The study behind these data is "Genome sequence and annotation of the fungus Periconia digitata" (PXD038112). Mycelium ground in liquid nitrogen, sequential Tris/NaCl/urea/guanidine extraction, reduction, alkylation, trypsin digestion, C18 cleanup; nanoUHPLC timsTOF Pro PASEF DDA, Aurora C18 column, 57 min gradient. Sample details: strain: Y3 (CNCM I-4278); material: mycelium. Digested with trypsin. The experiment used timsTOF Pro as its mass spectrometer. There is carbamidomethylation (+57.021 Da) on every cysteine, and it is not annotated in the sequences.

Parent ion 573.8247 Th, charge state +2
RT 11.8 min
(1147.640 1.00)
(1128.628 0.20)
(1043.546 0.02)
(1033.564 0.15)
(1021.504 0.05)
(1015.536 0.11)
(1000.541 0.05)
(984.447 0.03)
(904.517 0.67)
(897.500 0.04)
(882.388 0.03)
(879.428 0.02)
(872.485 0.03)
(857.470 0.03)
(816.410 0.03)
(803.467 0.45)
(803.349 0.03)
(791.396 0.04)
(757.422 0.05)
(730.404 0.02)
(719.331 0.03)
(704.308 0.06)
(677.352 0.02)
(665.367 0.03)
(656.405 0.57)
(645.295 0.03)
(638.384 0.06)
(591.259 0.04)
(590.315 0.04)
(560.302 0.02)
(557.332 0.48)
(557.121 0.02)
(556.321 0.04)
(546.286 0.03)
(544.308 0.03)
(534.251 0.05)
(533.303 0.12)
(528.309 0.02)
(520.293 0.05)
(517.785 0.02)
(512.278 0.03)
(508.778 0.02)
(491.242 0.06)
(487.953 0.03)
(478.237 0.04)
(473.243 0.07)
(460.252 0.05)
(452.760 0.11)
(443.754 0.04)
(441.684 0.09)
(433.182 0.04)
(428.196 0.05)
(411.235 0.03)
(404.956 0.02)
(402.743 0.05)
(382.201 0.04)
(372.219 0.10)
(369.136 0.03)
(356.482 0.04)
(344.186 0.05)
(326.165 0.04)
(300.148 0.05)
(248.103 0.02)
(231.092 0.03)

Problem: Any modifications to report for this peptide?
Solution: Modifications to report: none.

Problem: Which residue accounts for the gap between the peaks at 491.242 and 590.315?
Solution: Between the peaks lies a gap of 99.073, matching valine (V), for which the residue mass is 99.068.

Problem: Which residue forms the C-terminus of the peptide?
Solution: K (lysine).

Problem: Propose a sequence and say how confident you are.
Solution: LETFVGKPQK - 99%

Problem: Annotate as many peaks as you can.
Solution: 372.219 [y3], 557.332 [y5], 656.405 [y6], 803.467 [y7], 904.517 [y8], 452.760 [y8²⁺], 1033.564 [y9], 344.186 [b3], 491.242 [b4], 590.315 [b5], 872.485 [b8], 1000.541 [b9], 443.754 [y8-H2O²⁺], 1015.536 [y9-H2O], 508.778 [y9-NH3²⁺], 326.165 [b3-H2O], 473.243 [b4-H2O], 757.422 [b7-H2O], 411.235 [internal-GKPQ]

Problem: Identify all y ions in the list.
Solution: y3, y5, y6, y7, y8 and y9.

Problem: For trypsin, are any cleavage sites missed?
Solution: There are none.

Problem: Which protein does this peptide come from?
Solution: Sorting nexin-4 (PDIGIT_LOCUS2229, A0A9W4U3E3), residues 10 to 19.

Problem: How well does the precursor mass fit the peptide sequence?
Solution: The m/z calculates to 573.8295, so the error is -8.4 ppm.